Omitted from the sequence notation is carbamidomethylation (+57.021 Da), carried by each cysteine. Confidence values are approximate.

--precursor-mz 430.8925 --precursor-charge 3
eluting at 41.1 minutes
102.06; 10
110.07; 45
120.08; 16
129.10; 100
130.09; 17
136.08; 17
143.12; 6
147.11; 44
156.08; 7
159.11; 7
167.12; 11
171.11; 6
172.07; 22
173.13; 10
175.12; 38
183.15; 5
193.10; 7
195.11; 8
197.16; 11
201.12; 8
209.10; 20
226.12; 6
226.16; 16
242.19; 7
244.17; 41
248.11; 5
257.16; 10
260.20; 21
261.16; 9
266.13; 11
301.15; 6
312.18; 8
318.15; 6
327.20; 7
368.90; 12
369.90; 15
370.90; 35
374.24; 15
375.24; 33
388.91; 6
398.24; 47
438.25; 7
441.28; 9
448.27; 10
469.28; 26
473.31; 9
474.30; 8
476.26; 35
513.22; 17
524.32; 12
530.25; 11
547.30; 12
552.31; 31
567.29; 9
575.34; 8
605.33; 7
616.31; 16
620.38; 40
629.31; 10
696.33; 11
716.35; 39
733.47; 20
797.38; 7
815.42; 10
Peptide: HAGPIVSVW(+31.99)HR (strong, 90%)
PTMs: dioxidation on W9 | Elemental formula: C58H87N19O15 | Calculated monoisotopic mass: 1289.6629 Da | Precursor error: -5.6 ppm | Bond coverage: 8 of 10 | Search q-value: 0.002 | Source protein: Regulation of nuclear pre-mRNA domain-containing protein 1B (RPRD1B, Q9NQG5) | Species: Homo sapiens | Neutral mass: 1289.656 Da | Order taken from the database: H1-A2, P4-I5
Fragment annotation: y1 175.12; y2 312.18; y3 530.25; y4 629.31; y5 716.35; y6 815.42; b2 209.10; b3 266.13; b5 476.26; y3-NH3 513.22; b3-H2O 248.11; a5 448.27; AGP internal 226.12; imm. H 110.07

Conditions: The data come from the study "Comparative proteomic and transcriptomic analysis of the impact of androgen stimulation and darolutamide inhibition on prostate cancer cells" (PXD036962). The sample was prepared from Homo sapiens. Sample details: strain: VCaP; material: prostate cancer cell line. Cleavage enzyme: trypsin. Which instrument and fragmentation? Q Exactive Plus and HCD.